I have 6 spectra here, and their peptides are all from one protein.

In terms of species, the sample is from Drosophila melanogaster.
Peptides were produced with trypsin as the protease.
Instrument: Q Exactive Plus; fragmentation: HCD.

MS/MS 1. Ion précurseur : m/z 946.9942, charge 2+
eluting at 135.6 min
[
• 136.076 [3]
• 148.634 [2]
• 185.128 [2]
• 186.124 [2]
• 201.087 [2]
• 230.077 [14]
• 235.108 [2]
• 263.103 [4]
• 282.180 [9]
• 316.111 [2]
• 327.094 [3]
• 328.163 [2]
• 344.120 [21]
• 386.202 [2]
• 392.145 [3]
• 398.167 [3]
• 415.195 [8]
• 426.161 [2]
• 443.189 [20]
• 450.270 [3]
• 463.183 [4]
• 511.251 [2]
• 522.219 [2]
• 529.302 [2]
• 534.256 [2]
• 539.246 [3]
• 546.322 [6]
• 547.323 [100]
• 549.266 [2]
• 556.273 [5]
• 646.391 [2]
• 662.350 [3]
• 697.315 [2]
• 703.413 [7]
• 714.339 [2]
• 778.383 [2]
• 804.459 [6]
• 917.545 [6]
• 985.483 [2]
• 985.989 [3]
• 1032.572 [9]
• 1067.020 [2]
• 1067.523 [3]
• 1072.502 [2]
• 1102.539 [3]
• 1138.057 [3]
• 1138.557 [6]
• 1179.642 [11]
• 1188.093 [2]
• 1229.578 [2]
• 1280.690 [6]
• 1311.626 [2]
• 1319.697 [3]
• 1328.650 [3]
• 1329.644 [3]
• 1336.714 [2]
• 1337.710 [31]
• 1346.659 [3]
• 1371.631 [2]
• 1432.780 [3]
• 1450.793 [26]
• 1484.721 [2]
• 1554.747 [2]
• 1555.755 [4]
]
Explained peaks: 185.128 (y1 +R[Label:13C(6)15N(4)]), 282.180 (y2 +P), 450.270 (y4 +PA), 547.323 (y5 +P), 646.391 (y6 +V), 703.413 (y7 +G), 804.459 (y8 +T), 917.545 (y9 +L), 1032.572 (y10 +D), 1179.642 (y11 +F), 1280.690 (y12 +T), 1337.710 (y13 +G), 1450.793 (y14 +L), 230.077 (b2 +DN), 344.120 (b3 +N), 443.189 (b4 +V), 556.273 (b5 +L), 714.339 (b7 +GT), 1346.659 (b13), 1319.697 (y13-H2O), 1432.780 (y14-H2O), 327.094 (b3-NH3), 426.161 (b4-NH3), 539.246 (b5-NH3), 697.315 (b7-NH3), 1072.502 (b10-NH3), 1229.578 (b12-H2O), 1328.650 (b13-H2O), 1329.644 (b13-NH3), 415.195 (a4), 235.108 (internal FD-CO), 263.103 (internal FD), 328.163 (internal NNV)
Best candidate: DNNVLGTFDLTGVPPAPR[Label:13C(6)15N(4)]
Confidence: 0.99

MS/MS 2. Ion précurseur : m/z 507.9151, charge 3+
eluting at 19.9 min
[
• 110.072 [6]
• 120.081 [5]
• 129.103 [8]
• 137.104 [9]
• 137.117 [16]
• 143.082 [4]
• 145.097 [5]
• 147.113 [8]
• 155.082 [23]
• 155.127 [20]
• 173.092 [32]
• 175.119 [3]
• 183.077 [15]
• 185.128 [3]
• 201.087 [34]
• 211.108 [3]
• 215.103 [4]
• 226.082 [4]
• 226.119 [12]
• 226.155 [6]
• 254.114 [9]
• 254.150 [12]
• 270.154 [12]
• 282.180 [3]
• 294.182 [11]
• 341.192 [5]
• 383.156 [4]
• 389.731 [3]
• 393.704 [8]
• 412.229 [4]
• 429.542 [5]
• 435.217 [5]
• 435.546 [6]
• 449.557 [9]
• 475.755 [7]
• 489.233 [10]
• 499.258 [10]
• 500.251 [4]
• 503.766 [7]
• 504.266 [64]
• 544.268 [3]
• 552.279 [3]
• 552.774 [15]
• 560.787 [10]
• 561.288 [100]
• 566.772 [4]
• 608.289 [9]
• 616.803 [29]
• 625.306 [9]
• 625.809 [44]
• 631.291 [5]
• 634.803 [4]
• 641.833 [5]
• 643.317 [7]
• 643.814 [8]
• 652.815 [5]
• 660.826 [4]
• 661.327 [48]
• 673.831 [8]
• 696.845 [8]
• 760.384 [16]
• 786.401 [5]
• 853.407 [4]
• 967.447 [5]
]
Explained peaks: 155.127 (y1 +K[Label:13C(6)15N(2)]), 270.154 (y2 +D), 341.192 (y3 +A), 412.229 (y4 +A), 499.258 (y5 +S), 389.731 (y7++ +R[Label:13C(6)15N(4)]I), 475.755 (y9++ +GD), 504.266 (y10++ +G), 561.288 (y11++ +N), 625.809 (y12++ +E), 661.327 (y13++ +A), 696.845 (y14++ +A), 201.087 (b2 +EA), 137.117 (y1-H2O), 552.279 (y11-H2O++), 552.774 (y11-NH3++), 616.803 (y12-H2O++), 652.815 (y13-NH3++), 183.077 (b2-H2O), 254.114 (b3-H2O), 383.156 (b4-H2O), 173.092 (a2), 143.082 (internal AA)
Best candidate: EAAENGGDR[Label:13C(6)15N(4)]ISAADK[Label:13C(6)15N(2)]
Confidence: 0.99

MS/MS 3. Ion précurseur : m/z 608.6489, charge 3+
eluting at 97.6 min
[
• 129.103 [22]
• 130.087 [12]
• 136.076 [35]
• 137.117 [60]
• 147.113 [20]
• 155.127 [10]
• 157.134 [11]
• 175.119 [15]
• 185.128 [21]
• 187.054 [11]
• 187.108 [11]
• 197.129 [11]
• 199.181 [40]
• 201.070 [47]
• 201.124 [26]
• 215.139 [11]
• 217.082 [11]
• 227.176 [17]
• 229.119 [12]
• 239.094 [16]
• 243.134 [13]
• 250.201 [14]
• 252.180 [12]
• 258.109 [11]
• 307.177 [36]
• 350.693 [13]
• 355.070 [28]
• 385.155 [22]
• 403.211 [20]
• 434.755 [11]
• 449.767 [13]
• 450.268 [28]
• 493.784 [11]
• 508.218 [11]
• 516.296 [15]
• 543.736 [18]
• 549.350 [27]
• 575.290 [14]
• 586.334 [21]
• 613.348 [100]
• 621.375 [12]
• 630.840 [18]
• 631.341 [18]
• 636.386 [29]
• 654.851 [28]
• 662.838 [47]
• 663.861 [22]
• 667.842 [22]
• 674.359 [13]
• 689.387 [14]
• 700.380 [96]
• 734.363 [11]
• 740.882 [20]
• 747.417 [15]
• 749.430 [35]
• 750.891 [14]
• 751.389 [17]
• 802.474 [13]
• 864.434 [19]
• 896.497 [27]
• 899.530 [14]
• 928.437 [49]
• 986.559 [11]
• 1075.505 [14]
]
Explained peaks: 155.127 (y1 +K[Label:13C(6)15N(2)]), 403.211 (y3 +M[Oxidation]T), 516.296 (y4 +I), 613.348 (y5 +P), 307.177 (y5++), 700.380 (y6 +S), 350.693 (y6++), 928.437 (y7 +C[Nethylmaleimide]), 1075.505 (y8 +F), 250.201 (b2 +LK[Label:13C(6)15N(2)]), 621.375 (b5 +ELE), 749.430 (b6 +Q), 896.497 (b7 +F), 137.117 (y1-H2O), 549.350 (y5-CH4SO), 636.386 (y6-CH4SO), 864.434 (y7-CH4SO)
Best candidate: LK[Label:13C(6)15N(2)]ELEQFC[Nethylmaleimide]SPIM[Oxidation]TK[Label:13C(6)15N(2)]
Confidence: 0.99

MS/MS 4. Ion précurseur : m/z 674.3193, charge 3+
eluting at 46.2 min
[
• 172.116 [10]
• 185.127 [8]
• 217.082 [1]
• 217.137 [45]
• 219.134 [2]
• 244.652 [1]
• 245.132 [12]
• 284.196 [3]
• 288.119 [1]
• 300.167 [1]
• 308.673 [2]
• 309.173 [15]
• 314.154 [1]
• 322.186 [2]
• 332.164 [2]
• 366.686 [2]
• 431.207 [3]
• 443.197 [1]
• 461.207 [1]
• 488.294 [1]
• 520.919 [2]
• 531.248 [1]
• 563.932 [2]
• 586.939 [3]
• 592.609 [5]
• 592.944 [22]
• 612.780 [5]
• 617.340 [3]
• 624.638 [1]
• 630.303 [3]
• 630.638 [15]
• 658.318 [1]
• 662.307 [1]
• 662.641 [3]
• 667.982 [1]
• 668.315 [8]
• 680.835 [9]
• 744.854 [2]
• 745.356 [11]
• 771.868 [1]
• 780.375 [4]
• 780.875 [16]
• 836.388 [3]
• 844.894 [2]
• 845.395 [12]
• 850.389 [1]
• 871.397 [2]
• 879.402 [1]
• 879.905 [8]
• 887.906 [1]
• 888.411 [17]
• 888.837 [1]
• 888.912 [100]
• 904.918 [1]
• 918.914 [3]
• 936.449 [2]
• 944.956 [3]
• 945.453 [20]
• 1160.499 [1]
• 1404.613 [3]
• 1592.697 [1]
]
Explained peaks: 185.127 (y1 +R[Label:13C(6)15N(4)]), 322.186 (y2 +H), 488.294 (y3 +R[Label:13C(6)15N(4)]), 244.652 (y3++), 617.340 (y4 +E), 309.173 (y4++), 366.686 (y5++ +D), 431.207 (y6++ +E), 531.248 (y8++ +AE), 612.780 (y9++ +Y), 680.835 (y10++ +K[Label:13C(6)15N(2)]), 745.356 (y11++ +E), 780.875 (y12++ +A), 845.395 (y13++ +E), 563.932 (y13+++), 888.912 (y14++ +S), 592.944 (y14+++), 945.453 (y15++ +L), 630.638 (y15+++), 245.132 (b2 +ML), 332.164 (b3 +S), 461.207 (b4 +E), 1404.613 (b12), 850.389 (b14++ +ER[Label:13C(6)15N(4)]), 918.914 (b15++ +H), 300.167 (y4-H2O++), 771.868 (y12-H2O++), 836.388 (y13-H2O++), 879.905 (y14-H2O++), 936.449 (y15-H2O++), 314.154 (b3-H2O), 443.197 (b4-H2O), 780.375 (b7-NH3), 217.137 (a2), 668.315 (p-H2O+++), 217.082 (internal SE), 288.119 (internal SEA)
Best candidate: MLSEAEK[Label:13C(6)15N(2)]YAEEDER[Label:13C(6)15N(4)]HR[Label:13C(6)15N(4)]
Confidence: 0.99

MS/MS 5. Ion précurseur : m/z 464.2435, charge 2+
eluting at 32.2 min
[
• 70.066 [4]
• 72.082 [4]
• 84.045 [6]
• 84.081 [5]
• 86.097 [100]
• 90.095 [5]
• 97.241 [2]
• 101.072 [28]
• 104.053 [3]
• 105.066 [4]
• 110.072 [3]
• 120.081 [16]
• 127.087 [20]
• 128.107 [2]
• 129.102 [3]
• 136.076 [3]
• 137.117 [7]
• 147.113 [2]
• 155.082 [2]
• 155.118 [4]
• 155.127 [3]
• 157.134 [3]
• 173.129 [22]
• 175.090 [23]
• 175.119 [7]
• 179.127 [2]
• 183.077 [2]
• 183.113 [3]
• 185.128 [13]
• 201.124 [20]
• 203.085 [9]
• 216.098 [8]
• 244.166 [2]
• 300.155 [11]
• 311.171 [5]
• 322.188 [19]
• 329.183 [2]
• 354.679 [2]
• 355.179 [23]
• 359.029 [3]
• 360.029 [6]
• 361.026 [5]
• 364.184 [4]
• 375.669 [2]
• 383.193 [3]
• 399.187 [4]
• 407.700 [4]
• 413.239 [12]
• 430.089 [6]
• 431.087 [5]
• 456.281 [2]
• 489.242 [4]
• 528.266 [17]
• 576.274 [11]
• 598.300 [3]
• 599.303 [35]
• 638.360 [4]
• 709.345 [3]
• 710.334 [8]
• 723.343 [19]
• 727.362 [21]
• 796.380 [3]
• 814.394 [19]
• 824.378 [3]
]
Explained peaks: 185.128 (y1 +R[Label:13C(6)15N(4)]), 300.155 (y2 +D), 413.239 (y3 +I), 528.266 (y4 +D), 599.303 (y5 +A), 727.362 (y6 +Q), 364.184 (y6++), 814.394 (y7 +S), 407.700 (y7++), 201.124 (b2 +LS), 329.183 (b3 +Q), 709.345 (y6-H2O), 710.334 (y6-NH3), 355.179 (y6-H2O++), 796.380 (y7-H2O), 399.187 (y7-NH3++), 183.113 (b2-H2O), 311.171 (b3-H2O), 383.193 (b4-NH3), 173.129 (a2), 216.098 (internal SQ), 84.045 (imm. Q-NH3), 86.097 (imm. L/I), 101.072 (imm. Q)
Best candidate: LSQADIDR[Label:13C(6)15N(4)]
Confidence: 0.99

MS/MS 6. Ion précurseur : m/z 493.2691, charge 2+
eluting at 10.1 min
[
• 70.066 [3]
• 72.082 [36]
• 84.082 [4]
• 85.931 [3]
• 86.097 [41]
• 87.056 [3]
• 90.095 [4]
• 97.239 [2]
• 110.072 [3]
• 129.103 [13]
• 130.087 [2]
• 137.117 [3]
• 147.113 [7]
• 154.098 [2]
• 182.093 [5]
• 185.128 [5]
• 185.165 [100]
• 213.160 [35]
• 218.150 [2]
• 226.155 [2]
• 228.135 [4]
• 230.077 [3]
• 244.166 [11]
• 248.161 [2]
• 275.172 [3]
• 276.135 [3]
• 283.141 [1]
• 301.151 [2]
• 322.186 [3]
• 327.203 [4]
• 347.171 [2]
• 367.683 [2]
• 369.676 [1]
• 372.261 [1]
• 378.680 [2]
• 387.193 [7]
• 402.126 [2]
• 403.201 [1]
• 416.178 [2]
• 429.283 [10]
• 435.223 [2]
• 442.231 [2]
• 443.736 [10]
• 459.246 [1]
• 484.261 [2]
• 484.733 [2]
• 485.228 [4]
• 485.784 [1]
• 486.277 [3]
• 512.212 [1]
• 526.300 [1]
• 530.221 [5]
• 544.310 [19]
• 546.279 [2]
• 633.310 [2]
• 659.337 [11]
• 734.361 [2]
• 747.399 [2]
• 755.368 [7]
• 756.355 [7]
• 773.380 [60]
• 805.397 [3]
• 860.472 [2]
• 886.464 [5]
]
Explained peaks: 147.113 (y1 +K), 244.166 (y2 +P), 372.261 (y3 +K), 429.283 (y4 +G), 544.310 (y5 +N[Deamidated]), 659.337 (y6 +D), 773.380 (y7 +N), 387.193 (y7++), 886.464 (y8 +I), 443.736 (y8++), 213.160 (b2 +VI), 327.203 (b3 +N), 442.231 (b4 +D), 129.103 (y1-H2O), 130.087 (y1-NH3), 226.155 (y2-H2O), 755.368 (y7-H2O), 756.355 (y7-NH3), 378.680 (y7-NH3++), 435.223 (y8-NH3++), 185.165 (a2), 484.261 (p-H2O++), 228.135 (internal IN), 230.077 (internal ND), 301.151 (internal N[Deamidated]GK), 402.126 (internal NDN[Deamidated]G), 416.178 (internal DN[Deamidated]GK), 70.066 (imm. P), 72.082 (imm. V), 84.082 (imm. K-NH3), 86.097 (imm. L/I), 87.056 (imm. N)
Best candidate: VINDN[Deamidated]GKPK
Confidence: 0.99

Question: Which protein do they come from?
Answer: Heat shock protein 68 (Hsp68, O97125).

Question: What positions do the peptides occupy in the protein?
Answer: VINDNGKPK (91-99), DNNVLGTFDLTGVPPAPR (450-467), LSQADIDR (508-515), MLSEAEKYAEEDERHR (516-531), EAAENGGDRISAADK (549-563), LKELEQFCSPIMTK (592-605).

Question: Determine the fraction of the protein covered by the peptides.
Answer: 13% of the sequence (80 out of 635 residues).